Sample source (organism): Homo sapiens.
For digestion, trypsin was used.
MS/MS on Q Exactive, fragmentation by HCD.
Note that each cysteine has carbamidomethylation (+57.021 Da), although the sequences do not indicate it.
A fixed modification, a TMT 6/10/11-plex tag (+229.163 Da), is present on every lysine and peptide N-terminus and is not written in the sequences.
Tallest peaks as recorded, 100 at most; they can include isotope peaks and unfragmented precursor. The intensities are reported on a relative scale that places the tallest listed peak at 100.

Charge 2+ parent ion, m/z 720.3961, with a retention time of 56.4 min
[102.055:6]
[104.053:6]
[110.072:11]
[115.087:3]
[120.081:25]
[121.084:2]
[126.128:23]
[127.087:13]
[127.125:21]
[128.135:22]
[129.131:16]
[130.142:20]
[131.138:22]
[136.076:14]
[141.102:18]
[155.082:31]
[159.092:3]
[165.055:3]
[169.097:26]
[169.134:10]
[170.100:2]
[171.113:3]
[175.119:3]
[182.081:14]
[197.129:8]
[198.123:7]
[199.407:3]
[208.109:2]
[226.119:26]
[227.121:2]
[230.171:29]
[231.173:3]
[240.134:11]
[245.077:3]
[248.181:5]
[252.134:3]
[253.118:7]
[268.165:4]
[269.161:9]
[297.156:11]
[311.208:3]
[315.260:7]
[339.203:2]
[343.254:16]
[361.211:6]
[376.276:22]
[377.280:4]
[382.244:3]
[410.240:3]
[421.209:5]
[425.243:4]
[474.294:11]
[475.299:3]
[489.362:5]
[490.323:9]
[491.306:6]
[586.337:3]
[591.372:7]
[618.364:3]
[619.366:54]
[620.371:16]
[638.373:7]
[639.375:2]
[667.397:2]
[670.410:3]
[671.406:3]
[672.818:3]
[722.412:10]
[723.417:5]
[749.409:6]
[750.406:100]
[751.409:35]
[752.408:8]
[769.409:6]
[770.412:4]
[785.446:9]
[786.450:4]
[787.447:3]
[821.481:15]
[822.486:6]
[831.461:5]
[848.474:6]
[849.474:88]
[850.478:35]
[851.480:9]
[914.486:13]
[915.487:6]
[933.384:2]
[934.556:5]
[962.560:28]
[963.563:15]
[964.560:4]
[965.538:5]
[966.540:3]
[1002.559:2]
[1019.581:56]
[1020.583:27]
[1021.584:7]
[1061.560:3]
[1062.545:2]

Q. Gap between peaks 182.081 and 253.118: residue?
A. The peaks are 71.037 apart, matching alanine (A) with residue mass 71.037.

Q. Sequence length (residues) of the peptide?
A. 11 residues.

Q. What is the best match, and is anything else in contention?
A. LFEMVLGPAAY, probability 0.99

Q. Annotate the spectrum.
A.
182.081,y1
253.118,y2
421.209,y4
343.254,b1
490.323,b2
619.366,b3
750.406,b4
849.474,b5
962.560,b6
1019.581,b7
831.461,b5-H2O
315.260,a1
591.372,a3
722.412,a4
821.481,a5
127.087,internal-GP-CO
141.102,internal-PA-CO
155.082,internal-GP
169.097,internal-PA
171.113,internal-LG
226.119,internal-GPA
240.134,internal-PAA
268.165,internal-LGP
297.156,internal-GPAA
339.203,internal-LGPA
102.055,E immonium
104.053,M immonium
120.081,F immonium
136.076,Y immonium
230.171,tag ion
126.128,reporter ion
127.125,reporter ion
128.135,reporter ion
129.131,reporter ion
130.142,reporter ion
131.138,reporter ion
121.084,F immonium isotope
170.100,internal-PA isotope
227.121,internal-GPA isotope
231.173,tag ion isotope
620.371,b3 isotope
723.417,a4 isotope
751.409,b4 isotope
752.408,b4 2nd isotope
822.486,a5 isotope
850.478,b5 isotope
851.480,b5 2nd isotope
963.563,b6 isotope
964.560,b6 2nd isotope
1020.583,b7 isotope
1021.584,b7 2nd isotope

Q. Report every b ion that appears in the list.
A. b1, b2, b3, b4, b5, b6 and b7.

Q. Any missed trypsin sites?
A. No missed sites.

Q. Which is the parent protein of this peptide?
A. MICOS complex subunit MIC60 (IMMT, Q16891), residues 85 to 95.

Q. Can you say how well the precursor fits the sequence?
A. Calc. m/z 720.3939, error +3.0 ppm.